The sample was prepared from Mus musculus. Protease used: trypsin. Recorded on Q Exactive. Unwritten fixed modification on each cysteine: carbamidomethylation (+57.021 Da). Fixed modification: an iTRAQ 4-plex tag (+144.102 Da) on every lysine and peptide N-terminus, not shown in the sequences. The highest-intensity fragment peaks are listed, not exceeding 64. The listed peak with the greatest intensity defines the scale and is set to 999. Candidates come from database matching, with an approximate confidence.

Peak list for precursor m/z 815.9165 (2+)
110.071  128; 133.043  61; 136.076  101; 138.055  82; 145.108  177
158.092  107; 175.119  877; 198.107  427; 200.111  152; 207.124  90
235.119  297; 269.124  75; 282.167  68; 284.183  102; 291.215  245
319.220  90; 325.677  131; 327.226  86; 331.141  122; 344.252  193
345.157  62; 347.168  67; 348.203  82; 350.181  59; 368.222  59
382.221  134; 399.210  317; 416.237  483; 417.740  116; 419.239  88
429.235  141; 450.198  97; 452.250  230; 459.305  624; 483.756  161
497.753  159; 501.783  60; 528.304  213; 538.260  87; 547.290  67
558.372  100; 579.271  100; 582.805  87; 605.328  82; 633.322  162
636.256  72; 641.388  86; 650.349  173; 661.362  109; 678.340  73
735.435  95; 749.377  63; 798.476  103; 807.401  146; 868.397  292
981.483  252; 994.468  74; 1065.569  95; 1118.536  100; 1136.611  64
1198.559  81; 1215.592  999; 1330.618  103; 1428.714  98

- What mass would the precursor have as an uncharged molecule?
  With 1.00728 as the proton mass, (m/z − 1.00728) × 2 = 1629.818 Da.

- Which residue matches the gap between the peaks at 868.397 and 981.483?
  A difference of 113.086 is observed; it matches leucine or isoleucine (L/I), residue mass 113.084.

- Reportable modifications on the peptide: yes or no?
  None.

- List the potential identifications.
  * RDPHLACVAYER	0.99

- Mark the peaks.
  - 175.119: y1
- 538.260: y4
- 868.397: y7
- 981.483: y8
- 1118.536: y9
- 1215.592: y10
- 1330.618: y11
- 416.237: b2
- 650.349: b4
- 417.740: b6(2+)
- 497.753: b7(2+)
- 547.290: b8(2+)
- 582.805: b9(2+)
- 158.092: y1-17
- 450.198: y3-17
- 1198.559: y10-17
- 399.210: b2-17
- 633.322: b4-17
- 807.401: prec-17(2+)
- 207.124: int(PH-28)
- 235.119: int(PH)
- 331.141: int(ACV)
- 345.157: int(LAC)
- 348.203: int(PHL)
- 419.239: int(PHLA)
- 579.271: int(PHLAC)
- 678.340: int(PHLACV)
- 110.071: Imm-H
- 133.043: Imm-C(cam)
- 136.076: Imm-Y
- 145.108: intact tag